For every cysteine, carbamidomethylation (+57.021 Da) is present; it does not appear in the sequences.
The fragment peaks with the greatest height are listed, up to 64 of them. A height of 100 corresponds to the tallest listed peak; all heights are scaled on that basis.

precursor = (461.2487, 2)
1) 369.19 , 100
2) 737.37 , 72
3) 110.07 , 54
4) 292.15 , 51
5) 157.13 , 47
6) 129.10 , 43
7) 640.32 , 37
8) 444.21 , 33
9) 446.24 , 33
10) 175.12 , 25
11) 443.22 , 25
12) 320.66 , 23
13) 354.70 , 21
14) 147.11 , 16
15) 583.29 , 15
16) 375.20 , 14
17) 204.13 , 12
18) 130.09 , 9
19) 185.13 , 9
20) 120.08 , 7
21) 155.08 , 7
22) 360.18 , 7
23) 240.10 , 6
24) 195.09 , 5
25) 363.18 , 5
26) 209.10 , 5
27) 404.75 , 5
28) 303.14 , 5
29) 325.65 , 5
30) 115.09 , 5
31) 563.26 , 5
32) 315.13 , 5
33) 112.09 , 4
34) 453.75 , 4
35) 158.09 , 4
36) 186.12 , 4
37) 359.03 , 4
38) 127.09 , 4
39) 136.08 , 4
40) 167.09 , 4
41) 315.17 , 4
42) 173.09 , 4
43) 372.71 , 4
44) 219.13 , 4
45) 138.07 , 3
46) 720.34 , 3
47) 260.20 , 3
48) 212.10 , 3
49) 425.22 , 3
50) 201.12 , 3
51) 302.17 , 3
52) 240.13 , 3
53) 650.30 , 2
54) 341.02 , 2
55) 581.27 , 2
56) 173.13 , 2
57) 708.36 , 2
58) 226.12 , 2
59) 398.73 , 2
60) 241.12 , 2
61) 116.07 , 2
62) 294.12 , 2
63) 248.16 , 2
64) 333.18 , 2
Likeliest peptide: ALPGHAAER
ID confidence: 99%
Modified residues: none
Elemental formula: C39H64N14O12
Calculated mass: 920.4828 Da
Explained intensity: 66%
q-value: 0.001
Order not shown by the fragments: A1-L2, A7-E8
Peak assignments:
| m/z | ion |
|---|---|
| 110.07 | imm H |
| 112.09 | imm R-NH3 |
| 127.09 | int PG-CO |
| 155.08 | int PG |
| 157.13 | a2 |
| 158.09 | y1-NH3 |
| 167.09 | int GH-CO |
| 175.12 | y1 |
| 185.13 | b2 |
| 195.09 | int GH |
| 209.10 | int HA |
| 292.15 | y5++ |
| 320.66 | y6++ |
| 360.18 | y7-H2O++ |
| 363.18 | int PGHA |
| 369.19 | y7++ |
| 375.20 | y3 |
| 446.24 | y4 |
| 563.26 | int PGHAAE |
| 583.29 | y5 |
| 640.32 | y6 |
| 720.34 | y7-NH3 |
| 737.37 | y7 |

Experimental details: Digested with trypsin. Mass spectrometer Orbitrap Exploris 480, fragmentation HCD.